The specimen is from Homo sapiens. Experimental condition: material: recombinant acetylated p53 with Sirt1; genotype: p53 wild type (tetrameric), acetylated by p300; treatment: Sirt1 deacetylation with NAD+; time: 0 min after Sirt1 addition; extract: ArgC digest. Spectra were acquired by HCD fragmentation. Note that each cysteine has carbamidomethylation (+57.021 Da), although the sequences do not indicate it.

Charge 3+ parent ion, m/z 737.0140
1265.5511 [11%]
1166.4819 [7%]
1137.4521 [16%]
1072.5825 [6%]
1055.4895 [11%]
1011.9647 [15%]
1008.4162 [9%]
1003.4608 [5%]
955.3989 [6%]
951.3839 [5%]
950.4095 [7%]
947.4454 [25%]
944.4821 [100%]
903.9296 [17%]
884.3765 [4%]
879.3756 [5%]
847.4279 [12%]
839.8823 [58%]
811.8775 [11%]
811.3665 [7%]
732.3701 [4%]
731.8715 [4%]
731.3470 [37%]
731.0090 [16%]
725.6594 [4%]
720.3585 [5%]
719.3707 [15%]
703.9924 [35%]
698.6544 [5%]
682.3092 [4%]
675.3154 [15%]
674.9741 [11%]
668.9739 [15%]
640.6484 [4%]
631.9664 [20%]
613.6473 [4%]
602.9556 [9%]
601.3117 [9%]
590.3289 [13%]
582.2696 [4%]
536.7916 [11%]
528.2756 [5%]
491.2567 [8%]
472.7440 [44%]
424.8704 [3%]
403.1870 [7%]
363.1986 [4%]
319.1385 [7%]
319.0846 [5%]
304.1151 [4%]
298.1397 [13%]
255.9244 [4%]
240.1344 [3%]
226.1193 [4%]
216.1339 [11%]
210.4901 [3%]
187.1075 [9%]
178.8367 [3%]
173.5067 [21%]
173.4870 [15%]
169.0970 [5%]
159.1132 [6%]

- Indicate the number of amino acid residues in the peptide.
  19 residues long.

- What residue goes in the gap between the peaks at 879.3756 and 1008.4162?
  The spacing of 129.0406 matches glutamate (E), whose residue mass is 129.0426.

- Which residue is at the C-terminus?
  R, that is, arginine.

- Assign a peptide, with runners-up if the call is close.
  VSESKGCMEEKPQEVQTSR
Confidence: near certain, 99%
Close rivals: none found

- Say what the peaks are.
  a2 159.1132, b2-H2O 169.0970, b2 187.1075, int(SK) 216.1339, int(PQ) 226.1193, b3-H2O 298.1397, int(SES) 304.1151, y3 363.1986, b4 403.1870, y8++ 472.7440, y4 491.2567, y9-NH3++ 528.2756, y9++ 536.7916, y5 590.3289, y10++ 601.3117, y16+++ 631.9664, y18+++ 703.9924, y6 719.3707, precursor-H2O+++ 731.0090, y12++ 731.3470, y13++ 811.3665, y14++ 839.8823, y7 847.4279, b8 879.3756, y15++ 903.9296, y8 944.4821, y16++ 947.4454, y17-NH3++ 1003.4608, b9 1008.4162, y17++ 1011.9647, y18++ 1055.4895, y9 1072.5825, b10 1137.4521, b11 1265.5511